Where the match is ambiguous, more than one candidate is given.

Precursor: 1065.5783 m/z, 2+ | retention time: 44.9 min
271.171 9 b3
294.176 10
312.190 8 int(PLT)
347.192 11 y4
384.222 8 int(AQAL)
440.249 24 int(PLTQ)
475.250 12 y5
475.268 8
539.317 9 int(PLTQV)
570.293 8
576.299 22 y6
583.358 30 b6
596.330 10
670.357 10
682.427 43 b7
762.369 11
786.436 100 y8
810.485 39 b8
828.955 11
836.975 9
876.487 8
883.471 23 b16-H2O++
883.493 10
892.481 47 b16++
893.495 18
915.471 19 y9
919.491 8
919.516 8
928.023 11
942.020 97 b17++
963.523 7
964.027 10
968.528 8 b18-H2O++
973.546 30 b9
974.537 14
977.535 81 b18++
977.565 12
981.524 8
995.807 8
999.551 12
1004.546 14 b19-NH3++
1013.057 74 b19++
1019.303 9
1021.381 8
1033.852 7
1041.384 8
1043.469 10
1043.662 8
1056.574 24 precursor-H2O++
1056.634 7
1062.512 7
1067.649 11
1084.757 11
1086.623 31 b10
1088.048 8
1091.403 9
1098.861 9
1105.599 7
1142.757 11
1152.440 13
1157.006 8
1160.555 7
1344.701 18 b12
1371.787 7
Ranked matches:
1. AKAQALVQYLEEPLTQVAAS (confidence 99%)
Molecular formula: C95H156N24O31; Matched intensity: 68%; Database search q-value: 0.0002; From protein: Ragulator complex protein LAMTOR2 (Lamtor2, Q9JHS3); Neutral mass: 2129.142 Da; Residues whose order the peaks leave open: A1-A3, Q4-L6, P13-L14

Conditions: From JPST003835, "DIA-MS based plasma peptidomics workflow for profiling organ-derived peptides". Biological source: Mus musculus. Sample details: material: kidney; extract: endogenous peptide extract. Digestion enzyme: none used. Spectrometer: timsTOF HT.